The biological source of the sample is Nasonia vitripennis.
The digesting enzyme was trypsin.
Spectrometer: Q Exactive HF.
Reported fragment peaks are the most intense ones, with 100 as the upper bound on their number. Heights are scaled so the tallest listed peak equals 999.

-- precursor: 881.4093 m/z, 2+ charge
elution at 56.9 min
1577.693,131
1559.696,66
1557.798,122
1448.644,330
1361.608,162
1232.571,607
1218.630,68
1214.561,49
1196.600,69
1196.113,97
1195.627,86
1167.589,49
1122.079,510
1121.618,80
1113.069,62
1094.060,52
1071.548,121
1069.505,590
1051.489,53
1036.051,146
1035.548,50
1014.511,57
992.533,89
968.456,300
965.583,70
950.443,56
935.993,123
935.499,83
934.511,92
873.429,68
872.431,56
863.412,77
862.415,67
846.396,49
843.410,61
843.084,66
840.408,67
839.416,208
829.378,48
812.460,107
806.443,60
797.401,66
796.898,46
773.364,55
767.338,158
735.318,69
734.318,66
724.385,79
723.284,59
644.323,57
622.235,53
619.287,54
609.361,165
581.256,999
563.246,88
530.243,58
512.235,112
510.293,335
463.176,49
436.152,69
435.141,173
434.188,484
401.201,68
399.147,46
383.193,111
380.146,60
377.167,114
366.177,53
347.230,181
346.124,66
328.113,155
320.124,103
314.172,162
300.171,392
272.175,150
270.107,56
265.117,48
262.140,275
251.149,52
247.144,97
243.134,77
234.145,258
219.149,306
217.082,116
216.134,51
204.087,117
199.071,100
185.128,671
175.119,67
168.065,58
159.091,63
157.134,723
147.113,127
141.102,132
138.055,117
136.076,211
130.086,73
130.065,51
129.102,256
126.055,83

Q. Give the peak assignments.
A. y1 +K = 147.113, y2 +S = 234.145, y3 +L = 347.230, y4 +Y = 510.293, y5 +V = 609.361, y6 +D = 724.385, y7 +D = 839.416, y8 +E = 968.456, y9 +T = 1069.505, y10 +Y = 1232.571, y11 +E = 1361.608, y12 +S = 1448.644, y13 +E = 1577.693, b2 +AL = 185.128, b3 +E = 314.172, b4 +S = 401.201, b5 +E = 530.243, y1-H2O = 129.102, y1-NH3 = 130.086, y2-H2O = 216.134, y8-H2O = 950.443, y9-H2O = 1051.489, y10-H2O = 1214.561, b4-H2O = 383.193, b5-H2O = 512.235, a2 = 157.134, internal ES-H2O = 199.071, internal ES = 217.082, internal LE = 243.134, internal YT = 265.117, internal ESE-H2O = 328.113, internal ESE = 346.124, internal SEY = 380.146, immonium Y = 136.076

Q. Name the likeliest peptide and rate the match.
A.
- ALESEYTEDDVYLSK [99%]

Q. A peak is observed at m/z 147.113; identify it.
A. The ion y1 gives the peak at m/z 147.113; it corresponds to the last residue (K), charge 1+.

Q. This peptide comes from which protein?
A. ubiquitinyl hydrolase 1 (100118027, A0A7M7G4C3), residues 48 to 62.